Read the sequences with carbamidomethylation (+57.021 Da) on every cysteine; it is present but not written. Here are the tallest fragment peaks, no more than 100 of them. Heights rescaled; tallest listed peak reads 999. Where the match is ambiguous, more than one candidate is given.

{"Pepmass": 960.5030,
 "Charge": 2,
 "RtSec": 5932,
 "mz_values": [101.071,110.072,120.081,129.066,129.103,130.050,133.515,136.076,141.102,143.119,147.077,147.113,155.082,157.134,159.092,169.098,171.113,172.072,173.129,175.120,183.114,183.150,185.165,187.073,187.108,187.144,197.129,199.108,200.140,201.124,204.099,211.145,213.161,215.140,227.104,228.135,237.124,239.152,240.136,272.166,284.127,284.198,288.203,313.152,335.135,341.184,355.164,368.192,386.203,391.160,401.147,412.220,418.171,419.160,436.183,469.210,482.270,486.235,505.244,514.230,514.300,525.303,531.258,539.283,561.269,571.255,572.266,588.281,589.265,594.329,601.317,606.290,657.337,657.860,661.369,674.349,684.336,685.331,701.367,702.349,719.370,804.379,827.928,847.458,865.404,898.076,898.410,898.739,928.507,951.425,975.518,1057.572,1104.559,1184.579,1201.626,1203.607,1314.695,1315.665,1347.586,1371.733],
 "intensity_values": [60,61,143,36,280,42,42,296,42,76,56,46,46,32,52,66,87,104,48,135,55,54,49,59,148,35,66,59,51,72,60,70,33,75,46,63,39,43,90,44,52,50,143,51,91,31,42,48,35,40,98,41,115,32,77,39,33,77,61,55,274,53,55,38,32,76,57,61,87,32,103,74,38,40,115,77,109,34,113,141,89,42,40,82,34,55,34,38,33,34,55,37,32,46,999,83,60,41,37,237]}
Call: GNYTLGLPEQSVFPEIR
Confidence in the match: very likely, 90%
Formula: C87H134N22O27 | Theoretical neutral mass: 1918.9789 Da | Precursor mass error: +6.5 ppm | Intensity explained: 60% | Protein match: Large ribosomal subunit protein uL5c (AXG93_3256s1100, A0A176VLP2) | Taxon: Marchantia polymorpha | Order taken from the database: G1-N2, S11-V12, P14-E15
What each peak is: y1 175.120 | y2 288.203 | y4 514.300 | y5 661.369 | y7 847.458 | y8 975.518 | y9 1104.559 | y10 1201.626 | y10²⁺ 601.317 | y11 1314.695 | y11²⁺ 657.860 | y12 1371.733 | b2 172.072 | b3 335.135 | b4 436.183 | b6 606.290 | b7 719.370 | y10-NH3 1184.579 | b4-H2O 418.171 | b4-NH3 419.160 | b5-H2O 531.258 | b6-H2O 588.281 | b6-NH3 589.265 | b7-H2O 701.367 | b7-NH3 702.349 | int(LG-CO) 143.119 | int(SV-H2O) 169.098 | int(LG) 171.113 | int(LP-CO) 183.150 | int(SV) 187.108 | int(TL-CO) 187.144 | int(TL-H2O) 197.129 | int(PE-CO) 199.108 | int(LP) 211.145 | int(TL) 215.140 | int(PE) 227.104 | int(LGL) 284.198 | int(PEQ) 355.164 | imm Q 101.071 | imm F 120.081 | imm Y 136.076

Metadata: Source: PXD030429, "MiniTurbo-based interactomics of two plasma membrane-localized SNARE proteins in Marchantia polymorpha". The sample derives from Marchantia polymorpha. The proteins underwent trypsin digestion. Instrument used: Q Exactive. Fragmentation used: HCD.